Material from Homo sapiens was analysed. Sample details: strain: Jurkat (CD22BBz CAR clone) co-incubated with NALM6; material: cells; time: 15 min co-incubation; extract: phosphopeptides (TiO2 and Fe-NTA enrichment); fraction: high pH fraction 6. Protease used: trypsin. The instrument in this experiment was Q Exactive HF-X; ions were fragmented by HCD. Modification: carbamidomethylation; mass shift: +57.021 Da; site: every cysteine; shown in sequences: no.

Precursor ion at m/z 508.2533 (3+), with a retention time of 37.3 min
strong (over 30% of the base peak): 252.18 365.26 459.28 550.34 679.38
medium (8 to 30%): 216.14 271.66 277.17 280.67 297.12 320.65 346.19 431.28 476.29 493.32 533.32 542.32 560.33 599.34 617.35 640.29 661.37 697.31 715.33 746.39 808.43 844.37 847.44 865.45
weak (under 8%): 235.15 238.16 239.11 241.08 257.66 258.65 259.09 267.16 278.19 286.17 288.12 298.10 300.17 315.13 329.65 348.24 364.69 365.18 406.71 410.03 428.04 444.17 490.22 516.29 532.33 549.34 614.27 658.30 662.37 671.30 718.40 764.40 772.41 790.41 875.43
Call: R(+6)NS(ph)LTGEEGQLAR(+6) - 0.99
PTMs: a heavy SILAC label on R1, phosphorylation on S3 and a heavy SILAC label on R13
Calculated monoisotopic mass: 1521.7339 Da
Precursor mass error: +2.7 ppm
Matched intensity: 79%
Protein match: Sphingosine-1-phosphate phosphatase 1 (SGPP1, Q9BX95)
Location: 110-122
Taxon: Homo sapiens
Peak assignments: 550.34: y5; 679.38: y6; 459.28: b4-H3PO4; 365.26: y3; 252.18: y2; 640.29: b5-H2O; 865.45: y8; 746.39: b7-H3PO4; 277.17: b2; 346.19: b3-H3PO4; 844.37: b7; 617.35: b6-H3PO4; 493.32: y4; 661.37: y6-H2O; 560.33: b5-H3PO4; 297.12: int(EGQ-H2O); 697.31: b6-H2O; 715.33: b6; 808.43: y7; 533.32: y5-NH3; 280.67: b5-H3PO4++; 847.44: y8-H2O; 320.65: b5-H2O++; 476.29: y4-NH3; 241.08: int(EE-H2O); 790.41: y7-H2O; 444.17: b3; 875.43: b8-H3PO4; 658.30: b5; 235.15: y2-NH3; 259.09: int(EE); 348.24: y3-NH3; 315.13: int(EGQ); 329.65: b5++; 267.16: y5-NH3++; 288.12: int(TGE)